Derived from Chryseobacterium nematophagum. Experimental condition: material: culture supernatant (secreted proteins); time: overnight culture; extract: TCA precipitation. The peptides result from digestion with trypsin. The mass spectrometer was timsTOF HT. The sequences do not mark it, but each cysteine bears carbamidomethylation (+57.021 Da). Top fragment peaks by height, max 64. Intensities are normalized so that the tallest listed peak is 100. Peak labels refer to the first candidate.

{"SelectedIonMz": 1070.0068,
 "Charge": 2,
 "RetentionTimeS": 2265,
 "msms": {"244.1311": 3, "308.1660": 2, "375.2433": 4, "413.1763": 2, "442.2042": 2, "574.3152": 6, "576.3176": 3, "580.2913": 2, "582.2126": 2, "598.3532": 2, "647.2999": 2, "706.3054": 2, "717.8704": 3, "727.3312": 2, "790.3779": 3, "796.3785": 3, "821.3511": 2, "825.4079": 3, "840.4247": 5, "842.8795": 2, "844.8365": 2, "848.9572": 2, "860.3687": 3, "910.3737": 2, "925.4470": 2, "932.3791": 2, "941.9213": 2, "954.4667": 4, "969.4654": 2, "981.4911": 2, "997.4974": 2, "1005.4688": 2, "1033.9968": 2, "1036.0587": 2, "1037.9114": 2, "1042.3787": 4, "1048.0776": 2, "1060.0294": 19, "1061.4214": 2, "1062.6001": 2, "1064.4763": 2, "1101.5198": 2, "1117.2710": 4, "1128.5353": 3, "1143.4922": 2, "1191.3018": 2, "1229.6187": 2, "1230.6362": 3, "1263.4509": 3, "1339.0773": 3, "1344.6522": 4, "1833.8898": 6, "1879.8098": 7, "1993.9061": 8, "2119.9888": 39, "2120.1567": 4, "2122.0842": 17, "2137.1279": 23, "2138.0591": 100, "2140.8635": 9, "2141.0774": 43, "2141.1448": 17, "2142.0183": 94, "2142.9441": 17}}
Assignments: 574.3152 y5, 840.4247 y7, 954.4667 y8, 1101.5198 y9, 1229.6187 y10, 1344.6522 y11, 1833.8898 y15, 910.3737 b8, 1879.8098 b16, 706.3054 b6-H2O
Putative peptide: FSAWMTADKFNHEAENLK (prob. 90%)
Modified residues: none
Molecular formula: C96H139N25O29S
Calculated monoisotopic mass: 2137.9891 Da
Error: +4.6 ppm
Stretches of unproven order: F1-A3, W4-A7, H12-E13, A14-N16, L17-K18